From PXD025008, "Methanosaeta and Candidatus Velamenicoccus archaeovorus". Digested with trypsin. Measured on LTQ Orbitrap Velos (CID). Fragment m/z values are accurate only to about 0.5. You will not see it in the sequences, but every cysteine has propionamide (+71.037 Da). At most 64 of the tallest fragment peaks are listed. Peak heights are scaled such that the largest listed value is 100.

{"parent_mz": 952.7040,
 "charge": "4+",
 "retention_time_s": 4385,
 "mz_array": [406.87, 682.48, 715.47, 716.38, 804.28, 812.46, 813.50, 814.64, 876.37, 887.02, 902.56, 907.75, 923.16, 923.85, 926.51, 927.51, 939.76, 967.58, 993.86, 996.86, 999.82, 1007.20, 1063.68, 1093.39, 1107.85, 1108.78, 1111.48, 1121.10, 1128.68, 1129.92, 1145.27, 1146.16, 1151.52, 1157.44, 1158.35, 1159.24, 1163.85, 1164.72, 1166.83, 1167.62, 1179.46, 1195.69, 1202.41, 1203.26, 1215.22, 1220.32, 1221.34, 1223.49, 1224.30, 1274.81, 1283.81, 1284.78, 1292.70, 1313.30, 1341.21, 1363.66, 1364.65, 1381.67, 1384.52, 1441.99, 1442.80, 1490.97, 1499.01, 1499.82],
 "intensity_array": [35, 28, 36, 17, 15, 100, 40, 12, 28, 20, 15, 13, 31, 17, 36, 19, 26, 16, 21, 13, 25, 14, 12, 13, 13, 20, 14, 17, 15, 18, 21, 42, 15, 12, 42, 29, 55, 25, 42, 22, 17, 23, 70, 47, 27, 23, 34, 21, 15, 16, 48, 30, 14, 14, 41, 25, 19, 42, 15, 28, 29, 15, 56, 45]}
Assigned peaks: 812.46 y8, 1202.41 b22^2, 1499.01 b27^2, 1283.81 b23^2, 1166.83 y21^2, 813.50 y8+i, 926.51 y9, 715.47 y7, 406.87 y8^2, 1441.99 b26^2, 1363.66 b13, 1223.49 y22^2, 927.51 y9+i, 1364.65 b13+i, 1179.46 b11, 716.38 y7+i, 967.58 b9, 1151.52 y31^3 or a11, 1128.68 y11, 1384.52 b25^2, 804.28 b8, 1111.48 y11-17, 1292.70 b12
Proposed sequence: SVGLSADCYPDIAIGDMPHLYIYNSDNPPEGTIAK (near certain, 99%)
Modified residues: only the fixed ones | Monoisotopic mass: 3806.7808 Da | Matched intensity: 42% | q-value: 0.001 | Measured neutral mass: 3806.787 Da | Order taken from the database: S1-C8, P10-D11, G15-I22, P29-K35